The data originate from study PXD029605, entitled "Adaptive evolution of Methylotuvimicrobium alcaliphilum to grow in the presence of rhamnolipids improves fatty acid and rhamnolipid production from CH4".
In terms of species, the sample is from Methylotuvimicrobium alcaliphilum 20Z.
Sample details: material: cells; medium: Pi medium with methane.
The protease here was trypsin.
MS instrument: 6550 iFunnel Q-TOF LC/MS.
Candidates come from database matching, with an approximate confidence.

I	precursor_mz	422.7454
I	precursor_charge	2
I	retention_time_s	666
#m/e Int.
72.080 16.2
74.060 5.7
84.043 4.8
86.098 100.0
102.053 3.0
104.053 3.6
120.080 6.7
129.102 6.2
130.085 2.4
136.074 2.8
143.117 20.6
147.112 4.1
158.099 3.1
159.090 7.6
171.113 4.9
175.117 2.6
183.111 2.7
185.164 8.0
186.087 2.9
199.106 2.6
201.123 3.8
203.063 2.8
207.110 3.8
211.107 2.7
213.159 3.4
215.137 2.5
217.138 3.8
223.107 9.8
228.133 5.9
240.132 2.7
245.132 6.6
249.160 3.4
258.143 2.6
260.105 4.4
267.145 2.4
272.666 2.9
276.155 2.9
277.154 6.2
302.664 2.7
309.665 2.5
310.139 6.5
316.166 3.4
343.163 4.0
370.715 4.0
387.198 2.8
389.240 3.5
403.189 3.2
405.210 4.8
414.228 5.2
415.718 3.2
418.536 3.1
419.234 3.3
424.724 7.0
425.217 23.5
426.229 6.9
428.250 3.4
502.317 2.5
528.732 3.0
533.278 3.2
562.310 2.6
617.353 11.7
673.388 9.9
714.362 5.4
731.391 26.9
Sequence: INDLLEK
Confidence: 90%
Modified residues: none | Chemical formula: C37H65N9O13 | Mass error: +7.2 ppm | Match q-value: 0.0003 | Organism: Methylotuvimicrobium alcaliphilum | Measured neutral mass: 843.476 Da | Stretches of unproven order: none
Interpreted peaks: 84.04 -> Imm-E-18; 86.10 -> Imm-L/I; 129.10 -> y1-18; 130.09 -> y1-17; 147.11 -> y1; 211.11 -> b2-17; 228.13 -> b2; 258.14 -> y2-18; 276.16 -> y2; 343.16 -> b3; 389.24 -> y3; 414.23 -> precursor-17(2+); 502.32 -> y4; 617.35 -> y5; 714.36 -> y6-17; 731.39 -> y6